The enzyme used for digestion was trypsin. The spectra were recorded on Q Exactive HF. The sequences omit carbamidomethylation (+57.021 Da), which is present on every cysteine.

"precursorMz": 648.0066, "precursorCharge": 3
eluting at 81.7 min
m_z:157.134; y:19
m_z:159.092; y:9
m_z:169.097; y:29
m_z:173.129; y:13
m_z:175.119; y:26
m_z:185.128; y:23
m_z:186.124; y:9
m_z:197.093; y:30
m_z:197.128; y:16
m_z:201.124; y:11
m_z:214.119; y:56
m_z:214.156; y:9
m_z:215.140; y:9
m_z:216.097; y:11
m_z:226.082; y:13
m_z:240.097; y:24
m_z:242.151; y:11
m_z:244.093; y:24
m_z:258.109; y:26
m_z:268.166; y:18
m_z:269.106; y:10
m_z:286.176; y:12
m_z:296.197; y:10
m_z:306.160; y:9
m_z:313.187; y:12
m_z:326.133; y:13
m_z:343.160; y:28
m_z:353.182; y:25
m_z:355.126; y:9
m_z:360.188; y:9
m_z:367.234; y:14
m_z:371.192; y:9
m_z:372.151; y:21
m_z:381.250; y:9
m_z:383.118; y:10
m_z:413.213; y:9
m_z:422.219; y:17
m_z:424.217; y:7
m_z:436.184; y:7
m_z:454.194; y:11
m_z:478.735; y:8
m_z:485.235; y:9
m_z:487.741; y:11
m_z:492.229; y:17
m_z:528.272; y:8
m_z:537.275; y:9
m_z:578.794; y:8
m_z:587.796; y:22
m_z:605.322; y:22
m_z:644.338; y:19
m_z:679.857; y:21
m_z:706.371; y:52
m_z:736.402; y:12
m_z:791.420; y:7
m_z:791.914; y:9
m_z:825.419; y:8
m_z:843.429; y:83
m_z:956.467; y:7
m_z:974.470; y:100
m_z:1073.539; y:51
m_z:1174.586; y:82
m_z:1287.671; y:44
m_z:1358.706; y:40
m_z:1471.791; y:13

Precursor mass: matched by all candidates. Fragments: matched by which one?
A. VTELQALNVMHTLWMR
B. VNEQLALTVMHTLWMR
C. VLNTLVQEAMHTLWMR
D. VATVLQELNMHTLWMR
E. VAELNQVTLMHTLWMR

Answer: B
b and y ions that find a matching peak: 12 for A, 20 for B, 9 for C, 9 for D and 11 for E.

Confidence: 99%
Fragment matches: y1 = 175.12 | y2 = 306.16 | y4 = 605.32 | y5 = 706.37 | y6 = 843.43 | y6++ = 422.22 | y7 = 974.47 | y7++ = 487.74 | y8 = 1073.54 | y8++ = 537.28 | y9 = 1174.59 | y9++ = 587.80 | y10 = 1287.67 | y10++ = 644.34 | y11 = 1358.71 | y11++ = 679.86 | y12 = 1471.79 | y12++ = 736.40 | b2 = 214.12 | b3 = 343.16 | y6-H2O = 825.42 | y6-H2O++ = 413.21 | y7-H2O = 956.47 | y7-H2O++ = 478.74 | y8-H2O++ = 528.27 | y9-H2O++ = 578.79 | y13-H2O++ = 791.42 | y13-NH3++ = 791.91 | b2-NH3 = 197.09 | b3-NH3 = 326.13 | b4-NH3 = 454.19 | a2 = 186.12 | int LA-CO = 157.13 | int TV-CO = 173.13 | int LA = 185.13 | int LT-H2O = 197.13 | int TV = 201.12 | int QL-CO = 214.16 | int LT = 215.14 | int NE-CO = 216.10 | int NE-H2O = 226.08 | int EQ-H2O = 240.10 | int QL = 242.15 | int NE = 244.09 | int EQ = 258.11 | int ALT-H2O = 268.17 | int MH = 269.11 | int ALT = 286.18 | int QLA = 313.19 | int EQL-H2O = 353.18 | int EQL = 371.19 | int NEQ = 372.15 | int NEQL = 485.24 | W immonium = 159.09